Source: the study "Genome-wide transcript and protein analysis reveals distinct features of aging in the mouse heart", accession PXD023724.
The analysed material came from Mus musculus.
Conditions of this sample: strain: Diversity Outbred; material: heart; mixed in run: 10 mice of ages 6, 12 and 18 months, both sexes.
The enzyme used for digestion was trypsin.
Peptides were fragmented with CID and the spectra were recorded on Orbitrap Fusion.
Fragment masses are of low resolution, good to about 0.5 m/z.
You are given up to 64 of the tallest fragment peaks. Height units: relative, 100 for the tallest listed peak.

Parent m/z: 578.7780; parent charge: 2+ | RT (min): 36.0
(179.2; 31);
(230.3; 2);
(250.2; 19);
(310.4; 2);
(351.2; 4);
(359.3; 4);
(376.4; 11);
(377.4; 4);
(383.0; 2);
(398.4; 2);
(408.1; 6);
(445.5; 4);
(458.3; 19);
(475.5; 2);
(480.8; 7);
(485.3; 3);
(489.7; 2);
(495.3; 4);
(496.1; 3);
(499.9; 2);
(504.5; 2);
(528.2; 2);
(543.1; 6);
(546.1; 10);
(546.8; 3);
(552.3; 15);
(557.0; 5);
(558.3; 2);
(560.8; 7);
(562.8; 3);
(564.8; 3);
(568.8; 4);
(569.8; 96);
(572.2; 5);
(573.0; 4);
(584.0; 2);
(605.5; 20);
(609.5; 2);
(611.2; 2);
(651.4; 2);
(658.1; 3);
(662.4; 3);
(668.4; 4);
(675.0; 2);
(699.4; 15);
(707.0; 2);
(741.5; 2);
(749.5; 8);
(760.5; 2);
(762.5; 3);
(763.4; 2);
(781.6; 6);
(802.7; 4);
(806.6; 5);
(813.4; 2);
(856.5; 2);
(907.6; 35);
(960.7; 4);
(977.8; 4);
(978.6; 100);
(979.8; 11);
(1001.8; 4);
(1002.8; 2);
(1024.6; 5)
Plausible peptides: {"(tmt)-EVFGSGTAC(cam)": "99%"}
Mods: a TMT 6/10/11-plex tag on the N-terminus and carbamidomethylation on C9
Molecular formula: C46[13C]4H78N11[15N]O17S
Calculated mass: 1155.5433 Da
Precursor mass error: -1.6 ppm
Intensity explained: 70%
Bonds covered: 8 of 8
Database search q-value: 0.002
Peptide ends: one end was not made by the enzyme
Marked peaks:
179.2 y1
250.2 y2
351.2 y3
359.3 b1
458.3 b2
495.3 y5
552.3 y6
569.8 parent-H2O 2+
605.5 b3
662.4 b4
699.4 y7
749.5 b5
806.6 b6
907.6 b7
960.7 b8-H2O
978.6 b8
979.8 b8 M+1